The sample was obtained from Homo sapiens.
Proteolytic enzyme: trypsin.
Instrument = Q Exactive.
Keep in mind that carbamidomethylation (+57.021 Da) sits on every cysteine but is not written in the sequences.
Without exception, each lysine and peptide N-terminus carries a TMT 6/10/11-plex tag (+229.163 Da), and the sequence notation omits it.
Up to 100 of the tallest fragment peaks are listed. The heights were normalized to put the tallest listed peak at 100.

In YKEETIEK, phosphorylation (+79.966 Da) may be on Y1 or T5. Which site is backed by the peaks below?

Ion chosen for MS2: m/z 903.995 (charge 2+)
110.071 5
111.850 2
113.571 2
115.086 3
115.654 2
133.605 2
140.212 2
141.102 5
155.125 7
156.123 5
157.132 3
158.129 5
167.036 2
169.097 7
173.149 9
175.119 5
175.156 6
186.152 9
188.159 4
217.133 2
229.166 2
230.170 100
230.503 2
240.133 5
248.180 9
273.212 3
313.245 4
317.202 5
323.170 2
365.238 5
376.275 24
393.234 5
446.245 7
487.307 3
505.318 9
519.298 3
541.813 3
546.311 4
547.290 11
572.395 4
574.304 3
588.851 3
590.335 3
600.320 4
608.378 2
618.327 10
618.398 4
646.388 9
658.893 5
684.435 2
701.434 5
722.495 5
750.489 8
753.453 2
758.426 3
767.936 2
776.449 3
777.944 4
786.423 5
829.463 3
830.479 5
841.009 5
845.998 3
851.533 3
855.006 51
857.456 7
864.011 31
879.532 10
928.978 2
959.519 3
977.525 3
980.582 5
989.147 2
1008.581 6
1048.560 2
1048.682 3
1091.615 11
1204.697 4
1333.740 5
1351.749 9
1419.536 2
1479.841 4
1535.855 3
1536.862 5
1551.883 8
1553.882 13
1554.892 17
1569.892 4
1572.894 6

Placement on T5 fits b2 at 750.489, b3 at 879.532 and b4 at 1008.581; placement on Y1 does not. The position is T5, as in YKEET(ph)IEK.

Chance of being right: 0.99
Annotated peaks: y1 +K 376.275; y2 +E 505.318; y3 +I 618.398; b1 +Y 393.234; b2 +K 750.489; b3 +E 879.532; b4 +E 1008.581; y2-H2O 487.307; y4-H3PO4 701.434; y5-H3PO4 830.479; y6-H3PO4 959.519; y7-H3PO4++ 658.893; b5-H3PO4 1091.615; b5-H3PO4++ 546.311; b6-H3PO4 1204.697; b7-H3PO4 1333.740; a1 365.238; a2 722.495; a3 851.533; a4 980.582; precursor-H3PO4++ 855.006; intact tag 230.170